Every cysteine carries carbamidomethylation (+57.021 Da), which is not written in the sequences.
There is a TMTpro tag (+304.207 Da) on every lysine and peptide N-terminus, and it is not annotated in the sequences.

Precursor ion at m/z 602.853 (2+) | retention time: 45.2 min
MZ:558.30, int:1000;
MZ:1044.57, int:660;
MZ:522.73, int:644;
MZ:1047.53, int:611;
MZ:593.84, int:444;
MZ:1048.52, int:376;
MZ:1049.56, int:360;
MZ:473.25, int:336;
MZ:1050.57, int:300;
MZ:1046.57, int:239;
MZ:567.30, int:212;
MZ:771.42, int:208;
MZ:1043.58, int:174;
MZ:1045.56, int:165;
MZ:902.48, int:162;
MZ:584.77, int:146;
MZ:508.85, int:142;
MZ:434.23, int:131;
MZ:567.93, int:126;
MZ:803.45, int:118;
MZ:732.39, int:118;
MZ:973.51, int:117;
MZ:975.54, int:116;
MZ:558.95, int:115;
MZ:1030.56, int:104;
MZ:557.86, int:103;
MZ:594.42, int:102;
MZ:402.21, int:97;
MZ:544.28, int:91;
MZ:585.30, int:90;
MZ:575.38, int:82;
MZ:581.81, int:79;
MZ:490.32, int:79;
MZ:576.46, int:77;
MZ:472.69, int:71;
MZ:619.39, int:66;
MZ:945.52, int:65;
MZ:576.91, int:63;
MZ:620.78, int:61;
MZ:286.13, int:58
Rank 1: EGQIAVAGR (99%)
Molecular formula: C45[13C]7H90N14[15N]2O16 | Taxon: Streptomyces formicae | Measured neutral mass: 1203.691 Da
Labelled peaks:
- 286.13: y3-NH3
- 402.21: y4
- 434.23: b1
- 473.25: y5
- 593.84: p-H2O 2+
- 619.39: b3
- 732.39: b4
- 771.42: y8
- 803.45: b5
- 902.48: b6
- 945.52: a7
- 973.51: b7
- 1030.56: b8

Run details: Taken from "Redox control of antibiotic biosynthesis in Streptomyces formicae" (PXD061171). In terms of species, the sample is from Streptomyces formicae. The sample: material: whole-cell biomass; medium: SFM agar; time: 5 days growth. Protease used: trypsin. Fragmentation by CID; spectra measured on Orbitrap Eclipse. Fragment masses are of low resolution, good to about 0.5 m/z.